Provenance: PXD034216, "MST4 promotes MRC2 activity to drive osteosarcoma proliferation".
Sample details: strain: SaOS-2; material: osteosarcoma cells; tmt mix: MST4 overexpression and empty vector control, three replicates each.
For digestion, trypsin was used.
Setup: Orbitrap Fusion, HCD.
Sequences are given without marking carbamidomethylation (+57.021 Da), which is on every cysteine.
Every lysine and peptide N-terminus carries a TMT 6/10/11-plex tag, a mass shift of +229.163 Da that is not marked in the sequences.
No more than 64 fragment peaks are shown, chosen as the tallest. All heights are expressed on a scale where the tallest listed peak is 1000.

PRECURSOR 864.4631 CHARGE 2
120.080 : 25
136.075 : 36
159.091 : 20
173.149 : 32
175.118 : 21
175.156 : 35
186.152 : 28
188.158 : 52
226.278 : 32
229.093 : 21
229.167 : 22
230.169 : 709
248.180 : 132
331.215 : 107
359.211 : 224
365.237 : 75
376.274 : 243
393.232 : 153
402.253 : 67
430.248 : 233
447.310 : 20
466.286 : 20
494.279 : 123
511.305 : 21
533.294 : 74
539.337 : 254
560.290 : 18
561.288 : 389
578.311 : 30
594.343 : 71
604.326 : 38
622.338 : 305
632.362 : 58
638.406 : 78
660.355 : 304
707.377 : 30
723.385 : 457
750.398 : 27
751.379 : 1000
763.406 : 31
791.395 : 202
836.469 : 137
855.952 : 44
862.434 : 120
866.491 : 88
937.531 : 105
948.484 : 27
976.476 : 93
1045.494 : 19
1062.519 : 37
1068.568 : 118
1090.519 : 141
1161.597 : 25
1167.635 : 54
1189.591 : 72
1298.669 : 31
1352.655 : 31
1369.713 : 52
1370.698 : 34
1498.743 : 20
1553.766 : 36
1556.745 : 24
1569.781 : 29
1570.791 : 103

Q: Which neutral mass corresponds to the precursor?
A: Mass (neutral) 1726.912 Da, computed as (m/z − 1.00728) × 2.

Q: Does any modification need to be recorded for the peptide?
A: No, none.

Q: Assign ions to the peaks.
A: 230.169 (tag ion), 561.288 (b3), 660.355 (b4), 539.337 (y2), 376.274 (y1), 430.248 (b2), 359.211 (b1), 791.395 (b5), 1090.519 (b8), 862.434 (b6), 1068.568 (y7), 331.215 (a1), 937.531 (y6), 976.476 (b7), 866.491 (y5), 638.406 (y3), 533.294 (a3), 1189.591 (b9), 402.253 (a2), 632.362 (a4), 1167.635 (y8), 1369.713 (y10), 855.952 (parent-NH3++), 1062.519 (a8), 136.075 (imm(Y)), 1352.655 (b10), 1298.669 (y9), 763.406 (a5), 948.484 (a7), 1161.597 (a9), 229.093 (int. NN)

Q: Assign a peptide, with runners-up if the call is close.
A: EAMVMANNVYK - very strong

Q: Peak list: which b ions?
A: b1, b2, b3, b4, b5, b6, b7, b8, b9 and b10.

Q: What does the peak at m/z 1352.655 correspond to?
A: The ion b10 accounts for m/z 1352.655: the first 10 residues (EAMVMANNVY), charge 1+.

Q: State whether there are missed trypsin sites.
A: Zero missed sites.